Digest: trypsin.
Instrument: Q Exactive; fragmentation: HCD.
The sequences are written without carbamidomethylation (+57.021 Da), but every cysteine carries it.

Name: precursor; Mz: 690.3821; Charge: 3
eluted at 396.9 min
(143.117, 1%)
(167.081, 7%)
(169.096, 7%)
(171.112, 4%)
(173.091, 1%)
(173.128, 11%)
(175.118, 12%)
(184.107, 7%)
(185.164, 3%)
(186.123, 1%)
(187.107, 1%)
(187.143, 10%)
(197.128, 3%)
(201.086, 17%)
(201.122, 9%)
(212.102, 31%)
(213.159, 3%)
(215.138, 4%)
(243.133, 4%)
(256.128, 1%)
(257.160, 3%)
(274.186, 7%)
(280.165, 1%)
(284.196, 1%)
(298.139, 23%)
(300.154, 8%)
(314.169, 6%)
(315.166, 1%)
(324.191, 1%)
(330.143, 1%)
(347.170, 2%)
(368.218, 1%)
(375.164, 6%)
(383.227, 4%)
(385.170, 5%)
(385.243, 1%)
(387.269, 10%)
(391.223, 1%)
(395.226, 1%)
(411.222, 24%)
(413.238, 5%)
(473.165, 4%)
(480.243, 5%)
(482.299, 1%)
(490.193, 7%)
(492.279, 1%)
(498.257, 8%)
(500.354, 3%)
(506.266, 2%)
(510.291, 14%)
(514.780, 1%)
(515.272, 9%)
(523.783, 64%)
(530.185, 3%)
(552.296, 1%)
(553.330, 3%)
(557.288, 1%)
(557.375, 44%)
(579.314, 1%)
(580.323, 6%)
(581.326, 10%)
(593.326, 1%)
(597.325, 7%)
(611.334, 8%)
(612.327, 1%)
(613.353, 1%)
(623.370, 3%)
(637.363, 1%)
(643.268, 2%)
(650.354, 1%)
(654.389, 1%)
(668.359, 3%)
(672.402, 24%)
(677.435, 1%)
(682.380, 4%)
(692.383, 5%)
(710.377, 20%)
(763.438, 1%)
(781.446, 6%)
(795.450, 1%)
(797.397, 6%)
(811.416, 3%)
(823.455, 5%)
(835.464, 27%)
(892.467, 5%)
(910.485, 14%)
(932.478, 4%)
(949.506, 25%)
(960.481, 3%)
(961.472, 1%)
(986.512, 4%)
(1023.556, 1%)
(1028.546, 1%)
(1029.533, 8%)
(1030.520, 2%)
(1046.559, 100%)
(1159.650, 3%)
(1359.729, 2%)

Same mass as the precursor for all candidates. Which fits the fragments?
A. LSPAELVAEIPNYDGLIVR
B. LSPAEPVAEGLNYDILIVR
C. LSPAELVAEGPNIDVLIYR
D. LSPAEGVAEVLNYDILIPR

Select A (LSPAELVAEIPNYDGLIVR).

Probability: 99%
Annotated peaks: 143.117 [int(VA-CO)], 169.096 [int(PA)], 171.112 [int(VA)], 173.091 [int(AE-CO)], 173.128 [a2], 175.118 [y1], 184.107 [int(PN-CO)], 185.164 [int(LV-CO)], 201.086 [int(AE)], 201.122 [b2], 212.102 [int(PN)], 213.159 [int(LV)], 215.138 [int(EL-CO)], 243.133 [int(EL)], 256.128 [int(SPA)], 257.160 [y2-NH3], 274.186 [y2], 280.165 [b3-H2O], 284.196 [int(LVA)], 298.139 [int(PAE)], 300.154 [int(VAE)], 314.169 [int(AEL)], 375.164 [int(PNY)], 385.170 [int(SPAE)], 387.269 [y3], 411.222 [int(PAEL)], 413.238 [int(AELV)], 480.243 [b5-H2O], 490.193 [int(PNYD)], 498.257 [b5], 500.354 [y4], 510.291 [int(PAELV)], 514.780 [y9-H2O++], 515.272 [y9-NH3++], 523.783 [y9++], 557.375 [y5], 580.323 [y10++], 581.326 [int(PAELVA)], 593.326 [b6-H2O], 611.334 [b6], 654.389 [y6-H2O], 672.402 [y6], 763.438 [b8-H2O], 781.446 [b8], 835.464 [y7], 892.467 [b9-H2O], 910.485 [b9], 932.478 [y8-NH3], 949.506 [y8], 1028.546 [y9-H2O], 1029.533 [y9-NH3], 1046.559 [y9], 1159.650 [y10], 1359.729 [y12]